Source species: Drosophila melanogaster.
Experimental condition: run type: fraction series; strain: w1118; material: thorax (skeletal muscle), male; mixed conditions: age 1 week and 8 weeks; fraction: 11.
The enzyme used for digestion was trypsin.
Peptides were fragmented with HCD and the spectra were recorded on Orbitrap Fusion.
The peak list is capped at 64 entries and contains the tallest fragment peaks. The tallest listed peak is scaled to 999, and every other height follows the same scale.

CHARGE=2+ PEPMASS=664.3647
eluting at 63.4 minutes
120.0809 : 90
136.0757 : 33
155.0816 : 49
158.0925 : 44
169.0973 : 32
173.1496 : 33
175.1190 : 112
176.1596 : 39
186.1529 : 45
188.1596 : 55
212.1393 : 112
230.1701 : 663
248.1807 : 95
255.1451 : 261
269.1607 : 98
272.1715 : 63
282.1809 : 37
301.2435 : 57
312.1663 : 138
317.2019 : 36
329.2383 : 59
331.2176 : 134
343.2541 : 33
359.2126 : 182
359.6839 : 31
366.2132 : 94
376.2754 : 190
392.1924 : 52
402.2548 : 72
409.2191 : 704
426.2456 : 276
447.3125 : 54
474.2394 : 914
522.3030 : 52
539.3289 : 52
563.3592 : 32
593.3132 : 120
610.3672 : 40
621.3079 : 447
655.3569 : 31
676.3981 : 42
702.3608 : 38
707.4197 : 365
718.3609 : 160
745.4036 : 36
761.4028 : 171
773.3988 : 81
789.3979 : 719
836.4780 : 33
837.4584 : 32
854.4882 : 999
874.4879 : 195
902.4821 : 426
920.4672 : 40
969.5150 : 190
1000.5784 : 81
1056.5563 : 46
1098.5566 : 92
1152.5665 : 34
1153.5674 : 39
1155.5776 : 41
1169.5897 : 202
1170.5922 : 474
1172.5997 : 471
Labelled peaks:
mz,ion
175.1190,y1 +R
272.1715,y2 +P
426.2456,y4 +PG
539.3289,y5 +L
610.3672,y6 +A
707.4197,y7 +P
854.4882,y8 +F
969.5150,y9 +D
359.2126,b1 +[TMT6plex]-E
474.2394,b2 +D
621.3079,b3 +F
718.3609,b4 +P
789.3979,b5 +A
902.4821,b6 +L
1056.5563,b8 +PG
158.0925,y1-NH3
255.1451,y2-NH3
312.1663,y3-NH3
409.2191,y4-NH3
522.3030,y5-NH3
837.4584,y8-NH3
331.2176,a1
593.3132,a3
761.4028,a5
874.4879,a6
655.3569,prec-H2O²⁺
155.0816,internal PG
169.0973,internal PA
282.1809,internal PAL
120.0809,F immonium
230.1701,whole tag
ID: [TMT6plex]-EDFPALPGPR
Confidence: 99%
Molecular formula: C58[13C]4H95N14[15N]O17
Calculated monoisotopic mass: 1326.7135 Da
Precursor error: +1.0 ppm
Cleavages seen: 8 of 9
Neutral mass: 1326.715 Da